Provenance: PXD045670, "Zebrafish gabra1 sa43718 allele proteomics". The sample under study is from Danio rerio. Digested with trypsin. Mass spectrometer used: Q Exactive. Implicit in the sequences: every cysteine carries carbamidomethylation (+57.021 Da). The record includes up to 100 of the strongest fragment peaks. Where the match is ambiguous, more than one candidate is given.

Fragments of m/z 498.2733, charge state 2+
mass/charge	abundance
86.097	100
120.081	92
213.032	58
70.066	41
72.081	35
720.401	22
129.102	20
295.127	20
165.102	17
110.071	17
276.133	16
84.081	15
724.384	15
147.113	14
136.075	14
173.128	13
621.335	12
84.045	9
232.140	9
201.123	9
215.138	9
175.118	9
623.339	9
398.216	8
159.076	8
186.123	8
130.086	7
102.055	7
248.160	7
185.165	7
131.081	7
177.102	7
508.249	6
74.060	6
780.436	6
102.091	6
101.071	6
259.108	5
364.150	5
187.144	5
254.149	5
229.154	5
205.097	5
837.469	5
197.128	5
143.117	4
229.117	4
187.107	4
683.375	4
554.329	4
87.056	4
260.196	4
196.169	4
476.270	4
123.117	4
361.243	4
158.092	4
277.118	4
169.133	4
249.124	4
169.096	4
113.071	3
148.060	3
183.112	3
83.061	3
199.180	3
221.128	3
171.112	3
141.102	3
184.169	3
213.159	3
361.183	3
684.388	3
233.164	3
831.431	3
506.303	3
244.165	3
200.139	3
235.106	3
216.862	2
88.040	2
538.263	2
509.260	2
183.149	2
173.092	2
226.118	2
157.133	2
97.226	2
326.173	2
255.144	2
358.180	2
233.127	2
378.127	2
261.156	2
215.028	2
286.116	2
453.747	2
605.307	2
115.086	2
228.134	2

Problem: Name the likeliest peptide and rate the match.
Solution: FQVIFEGR
Confidence: 0.90

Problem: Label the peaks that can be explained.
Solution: [(72.081, "V immonium"), (84.045, "E-H2O immonium"), (86.097, "L/I immonium"), (101.071, "Q immonium"), (102.055, "E immonium"), (120.081, "F immonium"), (158.092, "y1-NH3"), (175.118, "y1"), (232.140, "y2"), (259.108, "b2-NH3"), (276.133, "b2"), (361.183, "y3"), (508.249, "y4"), (621.335, "y5"), (720.401, "y6"), (831.431, "y7-NH3")]

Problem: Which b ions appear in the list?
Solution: b2.